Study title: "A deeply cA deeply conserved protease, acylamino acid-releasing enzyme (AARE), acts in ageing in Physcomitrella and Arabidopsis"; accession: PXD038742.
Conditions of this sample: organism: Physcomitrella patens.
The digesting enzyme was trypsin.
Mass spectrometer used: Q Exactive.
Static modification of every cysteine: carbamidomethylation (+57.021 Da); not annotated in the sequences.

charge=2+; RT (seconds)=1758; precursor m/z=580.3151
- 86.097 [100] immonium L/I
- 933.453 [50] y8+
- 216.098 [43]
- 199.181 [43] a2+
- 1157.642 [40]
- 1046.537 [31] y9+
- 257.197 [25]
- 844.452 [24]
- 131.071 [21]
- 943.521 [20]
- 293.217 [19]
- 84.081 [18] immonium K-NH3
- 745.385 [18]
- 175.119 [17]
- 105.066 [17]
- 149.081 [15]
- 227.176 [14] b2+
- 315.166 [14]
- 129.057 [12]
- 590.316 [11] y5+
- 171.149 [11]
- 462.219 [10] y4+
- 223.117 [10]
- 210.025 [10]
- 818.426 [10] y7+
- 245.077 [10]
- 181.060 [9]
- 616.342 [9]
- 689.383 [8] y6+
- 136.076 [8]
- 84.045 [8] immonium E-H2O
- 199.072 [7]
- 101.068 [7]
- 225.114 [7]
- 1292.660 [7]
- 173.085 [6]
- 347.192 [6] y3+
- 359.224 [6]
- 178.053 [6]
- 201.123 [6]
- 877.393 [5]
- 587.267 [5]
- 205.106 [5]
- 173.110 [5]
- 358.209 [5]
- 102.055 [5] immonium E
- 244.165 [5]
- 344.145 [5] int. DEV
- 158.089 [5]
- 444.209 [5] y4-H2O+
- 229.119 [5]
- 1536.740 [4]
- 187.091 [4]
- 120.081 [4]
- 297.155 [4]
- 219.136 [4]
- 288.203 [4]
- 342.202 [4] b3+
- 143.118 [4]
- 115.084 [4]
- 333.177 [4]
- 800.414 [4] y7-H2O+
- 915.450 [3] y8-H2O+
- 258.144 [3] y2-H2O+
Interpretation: ILDEVKDAEK [0.99]
Mods: none
Theoretical neutral mass: 1158.6132 Da
Intensity explained: 41%
Backbone bonds with an ion: 7 of 9
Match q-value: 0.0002
Protein match: Uncharacterized protein (LOC112286755, A0A2K1K4M2)
Position in protein: 172-181
Measured neutral mass: 1158.616 Da
Residues whose order the peaks leave open: A8-K10
Another precursor seems to contribute: SQVVEQEIAR, charge 2, m/z 579.81; its peaks: y1+ = 175.119 | b2+ = 216.098 | b3+ = 315.166 | y5+ = 616.342 | y6+ = 745.385 | y7+ = 844.452 | y8+ = 943.521